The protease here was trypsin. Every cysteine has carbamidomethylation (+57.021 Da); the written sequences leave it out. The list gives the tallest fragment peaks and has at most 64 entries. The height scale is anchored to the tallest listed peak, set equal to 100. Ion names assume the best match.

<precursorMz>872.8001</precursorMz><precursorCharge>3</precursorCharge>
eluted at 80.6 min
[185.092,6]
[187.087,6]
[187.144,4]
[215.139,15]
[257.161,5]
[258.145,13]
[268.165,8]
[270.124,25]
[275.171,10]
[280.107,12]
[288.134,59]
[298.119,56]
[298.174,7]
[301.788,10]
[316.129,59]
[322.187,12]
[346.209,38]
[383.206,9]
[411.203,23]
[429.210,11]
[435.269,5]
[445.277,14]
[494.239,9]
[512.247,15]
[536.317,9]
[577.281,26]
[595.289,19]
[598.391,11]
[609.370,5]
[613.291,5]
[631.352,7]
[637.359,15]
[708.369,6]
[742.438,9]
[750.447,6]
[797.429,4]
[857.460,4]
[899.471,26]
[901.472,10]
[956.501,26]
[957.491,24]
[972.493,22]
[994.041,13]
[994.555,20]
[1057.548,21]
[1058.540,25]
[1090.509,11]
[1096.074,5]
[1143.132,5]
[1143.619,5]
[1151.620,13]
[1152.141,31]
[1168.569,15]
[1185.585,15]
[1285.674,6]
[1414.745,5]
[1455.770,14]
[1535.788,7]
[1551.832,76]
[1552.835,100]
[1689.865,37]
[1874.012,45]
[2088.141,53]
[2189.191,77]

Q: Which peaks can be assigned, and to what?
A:
257.16  y2-H2O+
258.15  y2-NH3+
268.17  int. PGL
275.17  y2+
288.13  a2+
298.12  b2-H2O+
316.13  b2+
322.19  int. ALH
346.21  y3+
411.20  b3-H2O+
429.21  b3+
435.27  int. IALH
445.28  y4+
512.25  b4-H2O+
613.29  b5-H2O+
631.35  y5+
797.43  b7-H2O+
899.47  y8+
901.47  y17++
956.50  y9+
1057.55  y10+
1168.57  y11-NH3+
1185.59  y11+
1551.83  y15+
1552.84  y15+ M+1

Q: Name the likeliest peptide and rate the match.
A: EWLTTIALHPGLVQTGPGNWVAQK
Posterior probability: 0.99

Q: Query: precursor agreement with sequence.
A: Calculated m/z: 872.8026; error: -2.9 ppm.